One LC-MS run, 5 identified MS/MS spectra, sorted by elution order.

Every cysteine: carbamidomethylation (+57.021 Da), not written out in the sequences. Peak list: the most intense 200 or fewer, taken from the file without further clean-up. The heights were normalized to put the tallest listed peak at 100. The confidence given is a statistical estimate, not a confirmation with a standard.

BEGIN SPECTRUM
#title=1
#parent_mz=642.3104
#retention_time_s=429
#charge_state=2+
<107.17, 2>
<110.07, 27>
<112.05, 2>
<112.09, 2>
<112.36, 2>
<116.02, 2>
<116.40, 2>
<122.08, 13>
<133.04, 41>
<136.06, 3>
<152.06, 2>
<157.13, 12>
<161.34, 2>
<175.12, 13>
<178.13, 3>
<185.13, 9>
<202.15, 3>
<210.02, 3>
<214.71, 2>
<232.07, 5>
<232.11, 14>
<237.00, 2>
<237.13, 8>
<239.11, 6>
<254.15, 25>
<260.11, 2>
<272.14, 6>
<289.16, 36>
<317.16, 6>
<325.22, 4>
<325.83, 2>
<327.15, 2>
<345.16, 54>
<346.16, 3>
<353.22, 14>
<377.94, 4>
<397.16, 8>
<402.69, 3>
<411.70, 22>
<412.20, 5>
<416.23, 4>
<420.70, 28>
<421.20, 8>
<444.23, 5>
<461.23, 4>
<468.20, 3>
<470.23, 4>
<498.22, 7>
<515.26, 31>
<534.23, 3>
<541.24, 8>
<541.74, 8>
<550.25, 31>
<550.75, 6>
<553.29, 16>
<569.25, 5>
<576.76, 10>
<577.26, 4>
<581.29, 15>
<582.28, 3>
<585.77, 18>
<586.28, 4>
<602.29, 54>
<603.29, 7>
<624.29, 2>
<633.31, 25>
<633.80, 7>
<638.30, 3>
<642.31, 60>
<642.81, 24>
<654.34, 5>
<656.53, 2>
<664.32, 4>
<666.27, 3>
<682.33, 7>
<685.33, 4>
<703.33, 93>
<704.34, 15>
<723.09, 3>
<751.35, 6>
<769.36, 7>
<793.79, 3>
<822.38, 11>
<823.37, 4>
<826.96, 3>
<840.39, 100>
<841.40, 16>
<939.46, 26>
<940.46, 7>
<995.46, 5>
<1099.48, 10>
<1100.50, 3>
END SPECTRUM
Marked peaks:
mz,ion
175.12,y1 +R
289.16,y2 +N
515.26,y4 +PE
602.29,y5 +S
703.33,y6 +T
840.39,y7 +H
420.70,y7(2+)
939.46,y8 +V
470.23,y8(2+)
1099.48,y9 +C
550.25,y9(2+)
585.77,y10(2+) +A
185.13,b2 +LA
345.16,b3 +C
444.23,b4 +V
581.29,b5 +H
682.33,b6 +T
769.36,b7 +S
995.46,b9 +PE
272.14,y2-NH3
685.33,y6-H2O
822.38,y7-H2O
823.37,y7-NH3
411.70,y7-H2O(2+)
461.23,y8-H2O(2+)
541.24,y9-H2O(2+)
541.74,y9-NH3(2+)
576.76,y10-H2O(2+)
327.15,b3-H2O
664.32,b6-H2O
751.35,b7-H2O
157.13,a2
317.16,a3
416.23,a4
553.29,a5
654.34,a6
633.31,p-H2O(2+)
642.31,p(2+)
232.07,int(AC)
237.13,int(VH)
239.11,int(HT)
397.16,int(CVH)
468.20,int(ACVH)
110.07,H immonium
112.09,R-NH3 immonium
133.04,C(cam) immonium
346.16,b3 13C
412.20,y7-H2O(2+) 13C
421.20,y7(2+) 13C
550.75,y9(2+) 13C
577.26,y10-H2O(2+) 13C
603.29,y5 13C
633.80,p-H2O(2+) 13C
642.81,p(2+) 13C
704.34,y6 13C
841.40,y7 13C
940.46,y8 13C
Rank 1: LACVHTSPENR (confidence 99%)
Species: Bos taurus
Neutral mass: 1282.606 Da

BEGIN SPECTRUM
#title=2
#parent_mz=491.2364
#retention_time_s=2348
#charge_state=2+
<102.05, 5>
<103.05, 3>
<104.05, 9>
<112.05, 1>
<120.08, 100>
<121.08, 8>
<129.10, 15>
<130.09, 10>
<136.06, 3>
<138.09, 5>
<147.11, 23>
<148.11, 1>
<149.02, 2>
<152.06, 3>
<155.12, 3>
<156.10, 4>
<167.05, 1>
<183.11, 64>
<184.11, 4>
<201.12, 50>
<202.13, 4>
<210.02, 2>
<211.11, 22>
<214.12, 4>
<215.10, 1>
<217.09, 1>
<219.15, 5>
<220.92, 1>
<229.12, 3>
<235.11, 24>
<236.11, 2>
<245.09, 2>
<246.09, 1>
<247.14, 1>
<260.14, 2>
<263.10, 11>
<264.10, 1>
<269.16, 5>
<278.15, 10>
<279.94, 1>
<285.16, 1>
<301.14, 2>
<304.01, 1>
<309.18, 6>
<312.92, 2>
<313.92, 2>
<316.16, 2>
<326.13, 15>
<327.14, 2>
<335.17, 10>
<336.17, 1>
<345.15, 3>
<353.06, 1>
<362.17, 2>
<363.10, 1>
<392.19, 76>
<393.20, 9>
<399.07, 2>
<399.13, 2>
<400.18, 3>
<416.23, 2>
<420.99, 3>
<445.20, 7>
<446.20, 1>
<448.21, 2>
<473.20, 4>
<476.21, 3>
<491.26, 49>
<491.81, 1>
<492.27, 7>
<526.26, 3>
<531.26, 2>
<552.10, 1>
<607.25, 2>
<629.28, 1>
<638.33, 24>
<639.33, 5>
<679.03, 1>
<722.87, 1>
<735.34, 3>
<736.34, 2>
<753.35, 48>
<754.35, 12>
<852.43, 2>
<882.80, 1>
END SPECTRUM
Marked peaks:
mz,ion
147.11,y1 +K
278.15,y2 +M
335.17,y3 +G
392.19,y4 +G
638.33,y6 +FV
753.35,y7 +D
852.43,y8 +V
229.12,b2 +EV
129.10,y1-H2O
130.09,y1-NH3
260.14,y2-H2O
735.34,y7-H2O
211.11,b2-H2O
326.13,b3-H2O
473.20,b4-H2O
629.28,b6-H2O
102.05,a1
201.12,a2
214.12,int(VGG)
215.10,int(VD)
219.15,int(FV-CO)
235.11,int(DF-CO)
246.09,int(GGM)
247.14,int(FV)
263.10,int(DF)
345.15,int(VGGM)
362.17,int(VDF)
104.05,M immonium
120.08,F immonium
121.08,F immonium 13C
148.11,y1 13C
202.13,a2 13C
236.11,int(DF-CO) 13C
264.10,int(DF) 13C
327.14,b3-H2O 13C
336.17,y3 13C
393.20,y4 13C
639.33,y6 13C
736.34,y7-H2O 13C
754.35,y7 13C
Rank 1: EVDFVGGMK (confidence 99%)
Neutral mass: 980.458 Da

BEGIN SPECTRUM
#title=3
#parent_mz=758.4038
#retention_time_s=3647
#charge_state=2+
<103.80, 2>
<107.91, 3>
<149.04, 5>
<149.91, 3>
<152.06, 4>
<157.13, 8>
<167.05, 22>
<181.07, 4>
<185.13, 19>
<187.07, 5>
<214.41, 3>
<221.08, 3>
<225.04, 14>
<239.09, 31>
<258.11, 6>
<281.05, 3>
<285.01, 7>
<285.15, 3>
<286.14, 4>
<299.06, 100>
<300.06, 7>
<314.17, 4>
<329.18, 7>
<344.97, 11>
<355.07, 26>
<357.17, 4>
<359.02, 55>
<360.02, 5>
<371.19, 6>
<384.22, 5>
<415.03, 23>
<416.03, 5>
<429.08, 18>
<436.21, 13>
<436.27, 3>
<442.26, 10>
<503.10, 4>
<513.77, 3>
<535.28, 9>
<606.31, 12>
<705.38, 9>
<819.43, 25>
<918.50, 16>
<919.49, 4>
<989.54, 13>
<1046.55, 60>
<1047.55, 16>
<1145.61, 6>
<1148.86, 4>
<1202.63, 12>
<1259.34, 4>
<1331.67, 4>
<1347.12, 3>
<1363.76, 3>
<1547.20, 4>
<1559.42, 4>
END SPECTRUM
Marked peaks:
mz,ion
1145.61,y10
187.07,b2 +EG
258.11,b3 +A
371.19,b4 +L
Rank 1: EGALRATLQGCLAR (confidence 90%)
Species: Bos taurus
Neutral mass: 1514.793 Da

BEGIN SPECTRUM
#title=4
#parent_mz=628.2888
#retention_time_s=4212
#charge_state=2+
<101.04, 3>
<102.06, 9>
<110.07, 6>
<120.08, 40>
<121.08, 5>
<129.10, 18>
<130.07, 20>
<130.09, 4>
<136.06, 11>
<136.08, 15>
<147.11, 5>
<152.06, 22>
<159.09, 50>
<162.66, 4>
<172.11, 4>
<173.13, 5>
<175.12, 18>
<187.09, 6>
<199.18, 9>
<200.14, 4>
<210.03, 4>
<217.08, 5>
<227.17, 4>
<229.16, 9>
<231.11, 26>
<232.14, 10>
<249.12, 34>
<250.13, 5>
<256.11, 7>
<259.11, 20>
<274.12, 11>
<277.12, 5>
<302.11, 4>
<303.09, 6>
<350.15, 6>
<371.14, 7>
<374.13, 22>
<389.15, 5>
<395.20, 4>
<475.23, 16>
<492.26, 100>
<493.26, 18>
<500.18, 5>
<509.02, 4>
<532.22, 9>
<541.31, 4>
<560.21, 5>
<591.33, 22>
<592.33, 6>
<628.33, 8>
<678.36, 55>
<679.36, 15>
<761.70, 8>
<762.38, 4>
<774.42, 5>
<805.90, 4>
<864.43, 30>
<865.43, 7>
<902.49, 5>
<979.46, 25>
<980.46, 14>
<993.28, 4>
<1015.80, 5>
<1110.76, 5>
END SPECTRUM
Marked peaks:
mz,ion
175.12,y1 +R
232.14,y2 +G
395.20,y3 +Y
492.26,y4 +P
591.33,y5 +V
678.36,y6 +S
864.43,y7 +W
979.46,y8 +D
277.12,b2 +EF
475.23,y4-NH3
259.11,b2-H2O
374.13,b3-H2O
560.21,b4-H2O
102.06,a1
249.12,a2
256.11,int(WS-H2O)
274.12,int(WS)
302.11,int(DW)
371.14,int(DWS-H2O)
389.15,int(DWS)
120.08,F immonium
136.08,Y immonium
159.09,W immonium
121.08,F immonium 13C
250.13,a2 13C
493.26,y4 13C
592.33,y5 13C
679.36,y6 13C
865.43,y7 13C
980.46,y8 13C
Rank 1: EFDWSVPYGR (confidence 99%)
Species: Bos taurus
Neutral mass: 1254.563 Da

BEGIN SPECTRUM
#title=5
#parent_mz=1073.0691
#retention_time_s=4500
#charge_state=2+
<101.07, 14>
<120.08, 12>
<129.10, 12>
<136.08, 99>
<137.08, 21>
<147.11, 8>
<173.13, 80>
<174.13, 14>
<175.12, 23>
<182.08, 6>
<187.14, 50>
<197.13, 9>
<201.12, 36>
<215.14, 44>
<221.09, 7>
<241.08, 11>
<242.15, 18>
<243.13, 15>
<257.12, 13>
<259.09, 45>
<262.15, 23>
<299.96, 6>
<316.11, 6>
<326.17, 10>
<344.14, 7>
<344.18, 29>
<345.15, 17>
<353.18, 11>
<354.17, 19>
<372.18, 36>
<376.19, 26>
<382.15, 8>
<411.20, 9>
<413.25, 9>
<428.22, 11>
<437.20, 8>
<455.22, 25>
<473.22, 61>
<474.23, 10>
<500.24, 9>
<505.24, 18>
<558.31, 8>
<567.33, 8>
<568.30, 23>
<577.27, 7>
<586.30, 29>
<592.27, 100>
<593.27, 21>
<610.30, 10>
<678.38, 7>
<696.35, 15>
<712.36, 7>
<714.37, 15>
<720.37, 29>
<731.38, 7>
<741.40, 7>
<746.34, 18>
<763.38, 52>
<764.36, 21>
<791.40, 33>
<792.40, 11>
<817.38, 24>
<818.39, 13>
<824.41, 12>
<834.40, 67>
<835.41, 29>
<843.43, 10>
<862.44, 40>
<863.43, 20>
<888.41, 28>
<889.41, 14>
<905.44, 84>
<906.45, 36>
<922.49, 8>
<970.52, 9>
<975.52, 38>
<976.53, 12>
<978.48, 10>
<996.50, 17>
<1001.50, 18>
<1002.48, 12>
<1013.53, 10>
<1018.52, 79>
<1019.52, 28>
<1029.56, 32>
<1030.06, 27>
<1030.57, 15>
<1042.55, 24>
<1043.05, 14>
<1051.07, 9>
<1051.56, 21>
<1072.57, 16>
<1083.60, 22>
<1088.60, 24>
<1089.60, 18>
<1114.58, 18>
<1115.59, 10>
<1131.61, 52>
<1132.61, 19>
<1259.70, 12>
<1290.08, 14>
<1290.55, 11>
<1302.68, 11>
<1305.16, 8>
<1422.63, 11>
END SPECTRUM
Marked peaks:
mz,ion
175.12,y1 +R
215.14,b2 +TI
344.18,b3 +E
473.22,b4 +E
586.30,b5 +L
714.37,b6 +Q
970.52,b8 +QK
1083.60,b9 +I
1013.53,y17-H2O(2+)
197.13,b2-H2O
326.17,b3-H2O
455.22,b4-H2O
568.30,b5-H2O
696.35,b6-H2O
824.41,b7-H2O
720.37,b12-H2O(2+)
187.14,a2
558.31,a5
101.07,Q immonium
474.23,b4 13C
Rank 1: TIEELQQKILCTKAENAR (confidence 90%)
Neutral mass: 2144.124 Da

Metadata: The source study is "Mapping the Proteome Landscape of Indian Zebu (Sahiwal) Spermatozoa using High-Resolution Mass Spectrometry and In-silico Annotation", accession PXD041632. Source organism: Bos taurus. Recorded for this sample: strain: Sahiwal; material: spermatozoa. The digesting enzyme was trypsin. The mass spectrometer was maXis.